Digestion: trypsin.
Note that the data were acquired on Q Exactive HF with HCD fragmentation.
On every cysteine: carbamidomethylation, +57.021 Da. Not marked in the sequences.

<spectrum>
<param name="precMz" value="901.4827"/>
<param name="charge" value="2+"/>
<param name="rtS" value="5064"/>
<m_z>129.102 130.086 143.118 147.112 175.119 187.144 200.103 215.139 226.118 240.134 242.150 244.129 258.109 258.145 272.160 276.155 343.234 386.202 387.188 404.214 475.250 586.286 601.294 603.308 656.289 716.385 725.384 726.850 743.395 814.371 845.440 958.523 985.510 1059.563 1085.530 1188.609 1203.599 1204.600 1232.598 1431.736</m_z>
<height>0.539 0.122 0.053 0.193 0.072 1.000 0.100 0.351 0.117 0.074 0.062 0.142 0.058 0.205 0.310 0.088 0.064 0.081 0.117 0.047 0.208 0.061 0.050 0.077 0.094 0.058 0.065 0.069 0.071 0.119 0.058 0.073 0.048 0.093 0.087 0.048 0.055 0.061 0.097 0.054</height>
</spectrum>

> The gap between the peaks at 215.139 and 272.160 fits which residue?
The two peaks differ by 57.021; this matches glycine (G), residue mass 57.021.

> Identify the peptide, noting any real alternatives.
TIGVDKETLELQAQEK (high, 99%)

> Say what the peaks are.
187.144 (a2); 129.102 (y1-18); 215.139 (b2); 272.160 (b3); 475.250 (y4); 258.145 (y2-18); 147.112 (y1); 244.129 (DK internal); 130.086 (y1-17); 387.188 (y3-17); 200.103 (QA internal); 1059.563 (y9); 276.155 (y2); 386.202 (y3-18); 603.308 (y5); 958.523 (y8); 743.395 (b7); 725.384 (b7-18); 242.150 (LQ internal); 586.286 (y5-17); 845.440 (y7); 258.109 (QE internal); 716.385 (y6); 1431.736 (y12); 1188.609 (y10); 404.214 (y3)

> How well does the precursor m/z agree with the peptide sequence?
Compared with the calculated m/z (901.4807), the error amounts to +2.2 ppm.

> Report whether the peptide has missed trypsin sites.
Yes, 1: after K6.

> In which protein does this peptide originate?
Flagellar protofilament ribbon protein (RIB43a, Q9M6B0), residues 26 to 41; it is shared, with other genes numbering 1.

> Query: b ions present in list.
b2, b3 and b7.